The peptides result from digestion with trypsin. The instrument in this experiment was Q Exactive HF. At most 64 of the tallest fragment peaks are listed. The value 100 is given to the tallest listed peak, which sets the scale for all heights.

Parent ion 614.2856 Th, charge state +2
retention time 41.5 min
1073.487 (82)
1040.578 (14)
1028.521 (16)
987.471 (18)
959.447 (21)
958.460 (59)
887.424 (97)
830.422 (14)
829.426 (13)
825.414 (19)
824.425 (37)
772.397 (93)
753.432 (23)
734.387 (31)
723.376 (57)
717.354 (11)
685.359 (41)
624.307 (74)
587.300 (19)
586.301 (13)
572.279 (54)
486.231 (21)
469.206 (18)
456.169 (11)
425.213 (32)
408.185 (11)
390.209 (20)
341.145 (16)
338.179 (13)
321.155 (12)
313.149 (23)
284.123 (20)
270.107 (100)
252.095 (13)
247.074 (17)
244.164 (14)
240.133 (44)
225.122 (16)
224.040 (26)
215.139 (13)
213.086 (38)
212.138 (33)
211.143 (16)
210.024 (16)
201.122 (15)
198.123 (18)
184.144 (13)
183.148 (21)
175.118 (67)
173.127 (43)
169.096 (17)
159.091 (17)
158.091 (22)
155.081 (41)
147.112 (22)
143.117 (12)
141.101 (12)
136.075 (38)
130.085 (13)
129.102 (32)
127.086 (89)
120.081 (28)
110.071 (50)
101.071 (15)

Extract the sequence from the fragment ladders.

Precursor: m/z 614.2856; charge: 2+; neutral mass: 1226.557 Da.

The y ladder begins at 19.018 (water plus a proton) and is read from the C-terminus:
y1 175.118: +156.100 = R
y2 338.179: +163.061 = Y
y3 425.213: +87.034 = S
y4 572.279: +147.066 = F
y5 685.359: +113.080 = L/I
y6 772.397: +87.038 = S
y7 887.424: +115.027 = D
y8 958.460: +71.036 = A
y9 1073.487: +115.027 = D
Final y -> MH+: 154.08 = a gap consistent with G + P

Beginning at a proton (1.007), read the b ions from the N-terminus:
b2 155.081: +154.074 = a gap consistent with G + P
b3 270.107: +115.026 = D
b4 341.145: +71.038 = A
b5 456.169: +115.024 = D

Reading, N- to C-terminus: (154.074 Da)DADSLFSYR (unresolved stretches are given as masses). Each L may be isoleucine.

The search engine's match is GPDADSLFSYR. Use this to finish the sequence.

Gap 154.074 -> GP (154.074)
The whole peptide comes to 1226.557 Da, against 1226.557 measured.

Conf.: confident
Identified fragments: F immonium (120.081); a2 (127.086); Y immonium (136.075); b2 (155.081); y1-NH3 (158.091); internal SL-CO (173.127); y1 (175.118); internal SL (201.122); internal PD (213.086); b3-H2O (252.095); b3 (270.107); internal PDA (284.123); a4 (313.149); y2-NH3 (321.155); y2 (338.179); b4 (341.145); y3-NH3 (408.185); y3 (425.213); b5 (456.169); y4 (572.279); y5 (685.359); y6 (772.397); y7 (887.424); y8 (958.460); y9 (1073.487)